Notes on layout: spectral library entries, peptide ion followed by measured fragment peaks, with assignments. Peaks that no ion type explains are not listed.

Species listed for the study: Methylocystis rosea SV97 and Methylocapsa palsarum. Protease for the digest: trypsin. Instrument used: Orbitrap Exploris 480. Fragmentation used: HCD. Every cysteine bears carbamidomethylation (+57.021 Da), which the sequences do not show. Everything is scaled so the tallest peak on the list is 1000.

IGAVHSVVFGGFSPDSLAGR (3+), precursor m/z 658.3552
-----
[175.120,100] y1
[177.104,61] int FG-CO
[205.098,68] int FG
[228.136,87] int GAV
[262.121,74] int FGG
[300.123,72] int SPD
[303.180,127] y3
[358.193,494] y7^2
[401.708,199] y8^2
[466.238,58] y9-H2O^2
[478.283,67] b5
[503.298,290] y5
[565.315,174] b6
[618.323,288] y6
[646.369,80] b7-H2O
[664.380,217] b7
[715.378,1000] y7
[763.453,270] b8
[802.411,358] y8
[910.515,135] b9
[949.485,80] y9
[1006.504,69] y10
[1024.566,373] b11
[1063.531,137] y11
[1171.635,89] b12
-----
Confidence: very likely, 90%